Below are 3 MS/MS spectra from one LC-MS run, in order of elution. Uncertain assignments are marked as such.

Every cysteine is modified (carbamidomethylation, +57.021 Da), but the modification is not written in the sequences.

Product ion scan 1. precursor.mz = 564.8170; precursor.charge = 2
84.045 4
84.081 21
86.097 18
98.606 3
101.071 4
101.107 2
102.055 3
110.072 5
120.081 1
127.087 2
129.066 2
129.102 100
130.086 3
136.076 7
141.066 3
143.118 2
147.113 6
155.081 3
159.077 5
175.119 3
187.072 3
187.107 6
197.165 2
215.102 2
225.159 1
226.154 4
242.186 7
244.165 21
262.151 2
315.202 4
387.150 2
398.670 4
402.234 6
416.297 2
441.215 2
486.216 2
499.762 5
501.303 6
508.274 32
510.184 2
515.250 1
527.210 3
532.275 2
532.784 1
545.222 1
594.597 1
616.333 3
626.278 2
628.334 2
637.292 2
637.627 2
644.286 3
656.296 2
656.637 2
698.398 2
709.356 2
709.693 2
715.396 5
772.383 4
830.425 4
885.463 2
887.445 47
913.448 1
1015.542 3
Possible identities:
1) IKGDVDVSAPK, 98%
Mass error: +0.7 ppm; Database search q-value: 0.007; Taxon: Homo sapiens
Identified fragments: 147.113 -> y1, 244.165 -> y2, 315.202 -> y3, 402.234 -> y4, 501.303 -> y5, 616.333 -> y6, 715.396 -> y7, 830.425 -> y8, 887.445 -> y9, 1015.542 -> y10, 508.274 -> y10(2+), 242.186 -> b2, 628.334 -> b6, 885.463 -> b9, 129.102 -> y1-H2O, 130.086 -> y1-NH3, 226.154 -> y2-H2O, 499.762 -> y10-NH3(2+), 225.159 -> b2-NH3, 141.066 -> int(SA-H2O), 159.077 -> int(SA), 187.107 -> int(VS), 215.102 -> int(DV), 387.150 -> int(GDVD), 84.081 -> immonium K-NH3, 86.097 -> immonium L/I, 101.107 -> immonium K

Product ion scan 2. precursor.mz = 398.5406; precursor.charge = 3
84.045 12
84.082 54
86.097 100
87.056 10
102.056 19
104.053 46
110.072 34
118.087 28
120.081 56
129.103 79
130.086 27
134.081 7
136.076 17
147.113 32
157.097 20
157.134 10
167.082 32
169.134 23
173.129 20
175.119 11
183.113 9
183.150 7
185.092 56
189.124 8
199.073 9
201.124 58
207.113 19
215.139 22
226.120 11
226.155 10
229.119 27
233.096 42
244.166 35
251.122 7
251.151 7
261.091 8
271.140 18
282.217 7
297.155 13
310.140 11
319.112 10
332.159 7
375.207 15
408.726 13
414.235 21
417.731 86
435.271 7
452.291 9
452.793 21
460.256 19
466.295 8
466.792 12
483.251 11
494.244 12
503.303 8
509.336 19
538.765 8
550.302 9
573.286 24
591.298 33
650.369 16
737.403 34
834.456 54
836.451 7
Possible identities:
1) VEMPSFKMPK, 99%
Mass error: +1.3 ppm; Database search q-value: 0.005; Taxon: Homo sapiens
Identified fragments: 147.113 -> y1, 244.166 -> y2, 375.207 -> y3, 503.303 -> y4, 650.369 -> y5, 737.403 -> y6, 834.456 -> y7, 417.731 -> y7(2+), 483.251 -> y8(2+), 229.119 -> b2, 129.103 -> y1-H2O, 130.086 -> y1-NH3, 226.155 -> y2-H2O, 408.726 -> y7-H2O(2+), 538.765 -> y9-H2O(2+), 201.124 -> a2, 332.159 -> int(PSF), 460.256 -> int(PSFK), 494.244 -> int(SFKM), 591.298 -> int(PSFKM), 84.045 -> immonium E-H2O, 84.082 -> immonium K-NH3, 102.056 -> immonium E, 104.053 -> immonium M, 120.081 -> immonium F

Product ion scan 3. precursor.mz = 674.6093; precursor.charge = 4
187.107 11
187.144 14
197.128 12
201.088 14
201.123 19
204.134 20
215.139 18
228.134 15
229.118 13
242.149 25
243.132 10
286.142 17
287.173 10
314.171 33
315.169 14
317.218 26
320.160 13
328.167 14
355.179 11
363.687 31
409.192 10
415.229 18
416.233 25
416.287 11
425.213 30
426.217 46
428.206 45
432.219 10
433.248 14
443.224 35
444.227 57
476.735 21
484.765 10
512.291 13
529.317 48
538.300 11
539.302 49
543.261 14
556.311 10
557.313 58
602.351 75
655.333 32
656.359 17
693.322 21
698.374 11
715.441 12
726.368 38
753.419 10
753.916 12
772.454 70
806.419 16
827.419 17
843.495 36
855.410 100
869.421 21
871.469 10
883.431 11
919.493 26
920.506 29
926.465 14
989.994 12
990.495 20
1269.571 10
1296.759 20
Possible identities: not identified

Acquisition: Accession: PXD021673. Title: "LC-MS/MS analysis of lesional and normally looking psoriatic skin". The sample was sourced from Homo sapiens. Recorded for this sample: material: healthy skin; clinical group: healthy volunteer. The sample was digested using trypsin. Mass spectrometer Q Exactive, fragmentation HCD.